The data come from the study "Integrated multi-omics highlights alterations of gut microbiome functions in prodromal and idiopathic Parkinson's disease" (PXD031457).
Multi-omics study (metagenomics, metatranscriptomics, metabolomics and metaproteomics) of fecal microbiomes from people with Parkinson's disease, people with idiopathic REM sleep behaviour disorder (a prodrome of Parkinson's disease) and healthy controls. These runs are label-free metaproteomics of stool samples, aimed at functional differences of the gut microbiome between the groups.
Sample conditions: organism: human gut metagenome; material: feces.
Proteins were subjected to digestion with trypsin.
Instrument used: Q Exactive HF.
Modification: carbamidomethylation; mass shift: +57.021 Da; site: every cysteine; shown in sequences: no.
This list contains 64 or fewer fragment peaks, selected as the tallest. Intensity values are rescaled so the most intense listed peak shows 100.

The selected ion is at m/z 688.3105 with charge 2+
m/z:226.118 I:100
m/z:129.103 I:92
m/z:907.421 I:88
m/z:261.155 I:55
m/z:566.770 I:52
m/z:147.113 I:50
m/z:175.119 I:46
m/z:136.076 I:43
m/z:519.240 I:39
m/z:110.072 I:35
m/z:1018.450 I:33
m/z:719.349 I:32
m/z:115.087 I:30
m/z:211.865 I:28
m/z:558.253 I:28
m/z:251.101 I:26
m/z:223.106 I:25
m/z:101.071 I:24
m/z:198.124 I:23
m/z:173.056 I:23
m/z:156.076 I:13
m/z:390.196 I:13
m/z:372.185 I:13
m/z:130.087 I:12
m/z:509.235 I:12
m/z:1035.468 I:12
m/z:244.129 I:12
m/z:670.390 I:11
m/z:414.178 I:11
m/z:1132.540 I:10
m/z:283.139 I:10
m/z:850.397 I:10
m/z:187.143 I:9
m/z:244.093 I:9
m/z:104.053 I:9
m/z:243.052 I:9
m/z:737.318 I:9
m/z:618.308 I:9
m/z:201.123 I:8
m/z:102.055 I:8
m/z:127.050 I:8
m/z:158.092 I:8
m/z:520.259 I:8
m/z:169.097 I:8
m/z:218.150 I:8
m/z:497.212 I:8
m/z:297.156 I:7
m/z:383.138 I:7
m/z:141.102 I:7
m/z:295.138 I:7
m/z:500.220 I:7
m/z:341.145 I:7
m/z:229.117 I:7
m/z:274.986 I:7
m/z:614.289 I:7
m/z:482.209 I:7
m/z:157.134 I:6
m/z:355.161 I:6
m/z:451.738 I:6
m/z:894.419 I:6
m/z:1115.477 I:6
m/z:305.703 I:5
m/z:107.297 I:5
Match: GDAPQGMTVEENK
Probability: 0.99
Molecular formula: C55H90N16O23S; Error: -1.5 ppm; Matched intensity: 68%; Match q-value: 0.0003; Neutral mass: 1374.606 Da; Order not fixed by the main ion series: G1-D2
Interpreted peaks: [(101.071, "immonium Q"), (102.055, "immonium E"), (104.053, "immonium M"), (129.103, "y_1-H2O"), (130.087, "y_1-NH3"), (141.102, "int. AP-CO"), (147.113, "y_1"), (169.097, "int. AP"), (173.056, "b_2"), (198.124, "int. PQ-CO"), (201.123, "int. TV"), (226.118, "int. PQ"), (229.117, "int. VE"), (244.093, "b_3"), (244.129, "y_2-NH3"), (261.155, "y_2"), (283.139, "int. PQG"), (297.156, "int. APQ"), (341.145, "b_4"), (372.185, "y_3-H2O"), (390.196, "y_3"), (414.178, "int. PQGM"), (509.235, "y_9-H2O^2"), (519.240, "y_4"), (558.253, "y_10-NH3^2"), (566.770, "y_10^2"), (618.308, "y_5"), (719.349, "y_6"), (850.397, "y_7"), (907.421, "y_8"), (1018.450, "y_9-NH3"), (1035.468, "y_9"), (1115.477, "b_11"), (1132.540, "y_10")]